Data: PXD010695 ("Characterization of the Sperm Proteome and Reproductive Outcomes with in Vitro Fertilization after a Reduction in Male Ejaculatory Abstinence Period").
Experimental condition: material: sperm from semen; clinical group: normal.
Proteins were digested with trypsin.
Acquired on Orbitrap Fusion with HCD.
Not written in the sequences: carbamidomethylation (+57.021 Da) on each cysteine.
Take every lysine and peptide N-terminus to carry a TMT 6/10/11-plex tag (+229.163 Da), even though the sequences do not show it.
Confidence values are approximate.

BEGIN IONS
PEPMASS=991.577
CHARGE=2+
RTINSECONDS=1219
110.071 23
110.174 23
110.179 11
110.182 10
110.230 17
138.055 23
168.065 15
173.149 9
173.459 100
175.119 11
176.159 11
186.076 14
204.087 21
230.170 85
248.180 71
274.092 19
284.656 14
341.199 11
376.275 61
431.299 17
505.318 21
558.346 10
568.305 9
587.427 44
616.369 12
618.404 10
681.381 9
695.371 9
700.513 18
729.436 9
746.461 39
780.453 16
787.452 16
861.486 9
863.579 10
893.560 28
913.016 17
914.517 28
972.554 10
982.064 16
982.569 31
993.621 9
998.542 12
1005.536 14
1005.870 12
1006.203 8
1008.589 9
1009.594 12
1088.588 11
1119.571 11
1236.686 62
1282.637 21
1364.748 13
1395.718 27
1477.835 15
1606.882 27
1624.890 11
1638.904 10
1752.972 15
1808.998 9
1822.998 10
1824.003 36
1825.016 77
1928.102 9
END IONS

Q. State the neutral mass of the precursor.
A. That works out to 1981.139 Da: (m/z − 1.00728) × 2.

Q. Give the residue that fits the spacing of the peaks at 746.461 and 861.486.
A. A difference of 115.025 is observed; it matches aspartate (D), residue mass 115.027.

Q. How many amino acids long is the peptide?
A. Peptide length = 10 residues.

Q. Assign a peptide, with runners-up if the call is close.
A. KIYEEDQLEK, high

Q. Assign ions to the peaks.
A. 376.275 y1, 505.318 y2, 618.404 y3, 746.461 y4, 861.486 y5, 1119.571 y7, 1282.637 y8, 1395.718 y9, 587.427 b1, 700.513 b2, 863.579 b3, 1236.686 b6, 1364.748 b7, 1477.835 b8, 1606.882 b9, 729.436 y4-NH3, 982.569 precursor-H2O++, 230.170 cleaved tag

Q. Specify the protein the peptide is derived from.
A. Meiosis-specific nuclear structural protein 1 (MNS1, Q8NEH6), residues 222 to 231.

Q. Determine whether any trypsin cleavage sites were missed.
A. After K1; 1 in total.

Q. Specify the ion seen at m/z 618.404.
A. m/z 618.404 is identified as y3, representing the last 3 residues (LEK), charge 1+.

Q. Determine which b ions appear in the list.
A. b1, b2, b3, b6, b7, b8 and b9.